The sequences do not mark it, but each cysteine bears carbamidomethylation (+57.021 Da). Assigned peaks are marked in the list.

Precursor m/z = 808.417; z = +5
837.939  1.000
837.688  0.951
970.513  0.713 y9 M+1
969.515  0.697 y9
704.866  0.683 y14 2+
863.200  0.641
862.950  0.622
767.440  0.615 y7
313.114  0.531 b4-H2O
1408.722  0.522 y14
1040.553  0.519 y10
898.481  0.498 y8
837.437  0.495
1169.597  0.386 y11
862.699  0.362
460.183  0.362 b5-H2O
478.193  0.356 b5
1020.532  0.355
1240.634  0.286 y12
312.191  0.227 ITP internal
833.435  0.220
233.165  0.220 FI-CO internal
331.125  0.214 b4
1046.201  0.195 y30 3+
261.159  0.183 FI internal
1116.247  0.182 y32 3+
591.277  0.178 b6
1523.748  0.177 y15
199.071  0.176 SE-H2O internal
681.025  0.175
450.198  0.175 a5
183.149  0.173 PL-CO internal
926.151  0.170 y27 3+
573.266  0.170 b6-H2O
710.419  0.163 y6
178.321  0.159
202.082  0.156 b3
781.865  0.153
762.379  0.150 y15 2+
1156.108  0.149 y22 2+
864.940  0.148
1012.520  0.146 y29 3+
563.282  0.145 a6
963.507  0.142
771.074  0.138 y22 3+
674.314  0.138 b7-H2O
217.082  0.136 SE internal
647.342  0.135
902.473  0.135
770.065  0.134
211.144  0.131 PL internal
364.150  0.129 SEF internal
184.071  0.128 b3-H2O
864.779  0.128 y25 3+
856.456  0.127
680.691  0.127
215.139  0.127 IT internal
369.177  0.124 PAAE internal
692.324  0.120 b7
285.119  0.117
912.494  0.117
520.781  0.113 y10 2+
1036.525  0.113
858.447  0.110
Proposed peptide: GGSEFITPLTMQALSGHPVHLDLLDPAAEAAMGHIELAK
Match confidence: almost certain
Other contenders: none found
Mods: none
Explained intensity: 63%
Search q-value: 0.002

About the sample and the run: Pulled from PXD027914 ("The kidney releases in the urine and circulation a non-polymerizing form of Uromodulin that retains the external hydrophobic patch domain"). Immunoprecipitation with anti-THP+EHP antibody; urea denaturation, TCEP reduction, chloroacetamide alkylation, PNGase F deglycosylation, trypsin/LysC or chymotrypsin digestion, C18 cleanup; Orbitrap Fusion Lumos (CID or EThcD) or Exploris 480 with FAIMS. The sample: organism: Homo sapiens; method: Orbitrap Fusion Lumos, trypsin digest, EThcD. Enzyme: trypsin. For these spectra the fragmentation method was HCD.